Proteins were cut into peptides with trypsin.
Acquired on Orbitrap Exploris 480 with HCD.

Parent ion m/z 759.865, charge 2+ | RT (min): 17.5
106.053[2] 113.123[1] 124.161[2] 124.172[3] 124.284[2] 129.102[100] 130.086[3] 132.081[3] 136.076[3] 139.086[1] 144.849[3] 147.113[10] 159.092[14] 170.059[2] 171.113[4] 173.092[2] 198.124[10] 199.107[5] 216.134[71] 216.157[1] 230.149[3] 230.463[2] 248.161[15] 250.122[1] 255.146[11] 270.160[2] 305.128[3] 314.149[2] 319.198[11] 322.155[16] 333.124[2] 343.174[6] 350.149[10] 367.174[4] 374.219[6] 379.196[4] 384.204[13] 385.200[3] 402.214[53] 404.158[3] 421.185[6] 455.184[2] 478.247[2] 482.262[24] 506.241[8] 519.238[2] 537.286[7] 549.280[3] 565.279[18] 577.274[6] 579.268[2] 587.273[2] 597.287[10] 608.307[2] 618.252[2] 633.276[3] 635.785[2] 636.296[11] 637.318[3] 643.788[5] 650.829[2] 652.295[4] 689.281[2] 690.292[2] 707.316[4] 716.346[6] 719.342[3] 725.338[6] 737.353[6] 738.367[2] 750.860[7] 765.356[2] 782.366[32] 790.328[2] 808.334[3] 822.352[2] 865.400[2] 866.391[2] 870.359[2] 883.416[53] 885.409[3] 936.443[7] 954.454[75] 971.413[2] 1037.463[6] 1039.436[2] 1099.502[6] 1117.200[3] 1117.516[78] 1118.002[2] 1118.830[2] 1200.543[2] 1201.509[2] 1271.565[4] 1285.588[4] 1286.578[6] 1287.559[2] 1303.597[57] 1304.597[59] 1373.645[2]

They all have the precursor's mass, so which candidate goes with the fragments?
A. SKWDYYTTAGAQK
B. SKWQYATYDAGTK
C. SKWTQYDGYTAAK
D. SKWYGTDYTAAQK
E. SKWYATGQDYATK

E, SKWYATGQDYATK. Count the b and y ions that match: 8 for A, 10 for B, 8 for C, 10 for D and 22 for E.

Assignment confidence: near certain
Peaks accounted for:
- 147.113: y1
- 248.161: y2
- 319.198: y3
- 482.262: y4
- 597.287: y5
- 725.338: y6
- 782.366: y7
- 883.416: y8
- 954.454: y9
- 1117.516: y10
- 1303.597: y11
- 652.295: y11++
- 716.346: y12++
- 216.134: b2
- 402.214: b3
- 565.279: b4
- 737.353: b6
- 1037.463: b9
- 519.238: b9++
- 1200.543: b10
- 1271.565: b11
- 636.296: b11++
- 129.102: y1-H2O
- 130.086: y1-NH3
- 230.149: y2-H2O
- 865.400: y8-H2O
- 866.391: y8-NH3
- 936.443: y9-H2O
- 1099.502: y10-H2O
- 1285.588: y11-H2O
- 1286.578: y11-NH3
- 643.788: y11-NH3++
- 198.124: b2-H2O
- 199.107: b2-NH3
- 384.204: b3-H2O
- 374.219: a3
- 537.286: a4
- 750.860: prec-H2O++
- 173.092: int(AT)
- 322.155: int(WY-CO)
- 350.149: int(WY)
- 421.185: int(WYA)
- 478.247: int(KWY)
- 549.280: int(KWYA)
- 136.076: immonium Y
- 159.092: immonium W
- 1304.597: y11 isotope